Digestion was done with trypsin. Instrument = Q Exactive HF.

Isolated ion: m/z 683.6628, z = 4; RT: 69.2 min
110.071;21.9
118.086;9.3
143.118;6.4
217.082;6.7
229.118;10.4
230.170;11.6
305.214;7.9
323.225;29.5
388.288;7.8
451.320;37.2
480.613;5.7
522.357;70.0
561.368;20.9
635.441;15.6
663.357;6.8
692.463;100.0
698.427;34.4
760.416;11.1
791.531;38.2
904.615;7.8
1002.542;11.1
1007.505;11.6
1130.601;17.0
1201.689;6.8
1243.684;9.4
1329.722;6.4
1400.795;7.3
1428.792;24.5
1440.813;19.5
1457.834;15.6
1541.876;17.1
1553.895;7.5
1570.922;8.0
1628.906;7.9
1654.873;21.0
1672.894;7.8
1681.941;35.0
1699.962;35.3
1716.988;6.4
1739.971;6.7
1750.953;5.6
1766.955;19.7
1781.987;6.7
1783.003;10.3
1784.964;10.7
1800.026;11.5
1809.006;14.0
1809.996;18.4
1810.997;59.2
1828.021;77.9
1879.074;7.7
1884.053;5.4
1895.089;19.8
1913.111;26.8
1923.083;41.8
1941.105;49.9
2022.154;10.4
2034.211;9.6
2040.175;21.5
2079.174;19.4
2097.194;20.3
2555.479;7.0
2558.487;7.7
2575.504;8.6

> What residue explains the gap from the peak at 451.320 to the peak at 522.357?
That is a gap of 71.037, so it matches alanine (A) (residue mass 71.037).

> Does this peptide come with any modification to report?
Yes, it bears a TMTpro tag on K2, a TMTpro tag on K6 and a TMTpro tag on K16.

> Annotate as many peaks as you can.
451.320,y1 +K[TMTpro]
522.357,y2 +A
635.441,y3 +I
692.463,y4 +G
791.531,y5 +V
904.615,y6 +L
2034.211,y13
561.368,b2 +QK[TMTpro]
698.427,b3 +H
1457.834,b7
1570.922,b8 +L
1699.962,b9 +E
1828.021,b10 +Q
1941.105,b11 +L
2040.175,b12 +V
2097.194,b13 +G
1440.813,b7-NH3
1553.895,b8-NH3
1681.941,b9-H2O
1809.996,b10-H2O
1810.997,b10-NH3
1923.083,b11-H2O
2022.154,b12-H2O
2079.174,b13-H2O
1800.026,a10
1913.111,a11
229.118,int. DL
760.416,int. PDK[TMTpro]D
1002.542,int. PDK[TMTpro]DLE
110.071,immonium H
305.214,intact tag

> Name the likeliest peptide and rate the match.
QK[TMTpro]HPDK[TMTpro]DLEQLVGIAK[TMTpro] (99%)